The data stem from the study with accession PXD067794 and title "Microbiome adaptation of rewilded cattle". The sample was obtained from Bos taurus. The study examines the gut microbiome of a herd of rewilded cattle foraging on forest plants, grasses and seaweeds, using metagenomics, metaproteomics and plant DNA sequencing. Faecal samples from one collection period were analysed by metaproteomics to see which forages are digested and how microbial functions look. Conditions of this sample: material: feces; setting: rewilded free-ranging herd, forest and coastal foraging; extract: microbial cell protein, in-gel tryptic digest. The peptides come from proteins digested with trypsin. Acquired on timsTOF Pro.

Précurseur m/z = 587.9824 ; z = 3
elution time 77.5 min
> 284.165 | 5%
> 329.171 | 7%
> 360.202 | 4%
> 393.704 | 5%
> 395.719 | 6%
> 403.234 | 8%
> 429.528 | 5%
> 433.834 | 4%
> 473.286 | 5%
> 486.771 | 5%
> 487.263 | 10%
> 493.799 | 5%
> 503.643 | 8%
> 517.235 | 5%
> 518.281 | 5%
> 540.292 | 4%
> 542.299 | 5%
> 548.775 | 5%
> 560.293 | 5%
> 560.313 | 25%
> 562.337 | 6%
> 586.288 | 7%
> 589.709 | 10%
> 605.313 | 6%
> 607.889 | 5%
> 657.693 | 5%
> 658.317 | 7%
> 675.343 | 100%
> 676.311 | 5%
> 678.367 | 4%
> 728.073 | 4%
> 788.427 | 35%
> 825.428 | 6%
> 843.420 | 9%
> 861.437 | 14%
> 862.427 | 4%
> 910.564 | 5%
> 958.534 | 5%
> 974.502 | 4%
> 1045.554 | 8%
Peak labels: {"360.202": "y3 +NAR", "473.286": "y4 +L", "560.313": "y5 +S", "675.343": "y6 +D", "788.427": "y7 +L", "958.534": "y9 +GL", "1045.554": "y10 +S", "861.437": "b9", "974.502": "b10 +L", "542.299": "y5-H2O", "658.317": "y6-NH3", "329.171": "y6-H2O^2", "678.367": "y13-H2O^2", "284.165": "b3-H2O", "586.288": "b6-H2O", "843.420": "b9-H2O"}
Matches:
1. TSISQSISGLLDSLNAR - very strong
Mods: none; Molecular formula: C73H128N22O28; Mass error: -0.8 ppm; Explained intensity: 64%; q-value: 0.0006; Protein: Choline transporter-like protein 4 (SLC44A4, A3KMY4); Residues: 197-213; Measured neutral mass: 1760.925 Da; Order not shown by the fragments: T1-I7, N15-R17